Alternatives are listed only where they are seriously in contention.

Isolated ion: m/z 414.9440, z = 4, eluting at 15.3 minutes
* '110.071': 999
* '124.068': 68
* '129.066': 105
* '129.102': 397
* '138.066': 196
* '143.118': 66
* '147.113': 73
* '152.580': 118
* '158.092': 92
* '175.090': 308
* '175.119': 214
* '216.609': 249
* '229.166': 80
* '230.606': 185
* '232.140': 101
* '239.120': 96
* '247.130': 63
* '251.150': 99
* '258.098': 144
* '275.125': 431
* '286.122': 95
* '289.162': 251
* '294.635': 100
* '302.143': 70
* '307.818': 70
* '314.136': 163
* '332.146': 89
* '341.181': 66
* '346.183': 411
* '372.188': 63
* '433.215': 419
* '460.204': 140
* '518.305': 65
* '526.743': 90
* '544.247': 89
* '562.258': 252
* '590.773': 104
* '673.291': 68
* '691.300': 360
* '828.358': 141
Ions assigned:
mz,ion
175.119,y1 +R
232.140,y2 +G
289.162,y3 +G
346.183,y4 +G
433.215,y5 +S
562.258,y6 +E
691.300,y7 +E
828.358,y8 +H
275.125,b2 +HH
138.066,b2²⁺
332.146,b3 +G
460.204,b4 +Q
230.606,b4²⁺
294.635,b5²⁺ +Q
158.092,y1-NH3
544.247,y6-H2O
673.291,y7-H2O
526.743,y10-NH3²⁺
590.773,y11-NH3²⁺
314.136,b3-H2O
286.122,b5-NH3²⁺
247.130,a2
251.150,internal LH
110.071,immonium H
Possible identities:
  HHGQQQLHEESGGGR (prob. 0.99)
Chemical formula: C66H101N27O24; Precursor error: -2.6 ppm; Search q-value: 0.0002; Neutral mass: 1655.747 Da; Order taken from the database: Q6-L7

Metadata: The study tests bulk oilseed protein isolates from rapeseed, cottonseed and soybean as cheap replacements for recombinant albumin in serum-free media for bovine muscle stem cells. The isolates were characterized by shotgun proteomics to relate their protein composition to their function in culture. Sample details: organism: Brassica napus; material: rapeseed protein isolate; extract: alkaline extraction, acid precipitation, soluble at pH 7.2, ultrafiltration 3 kDa. Digestion was done with trypsin. Fragmentation was carried out by HCD, with Orbitrap Exploris 480 as the instrument.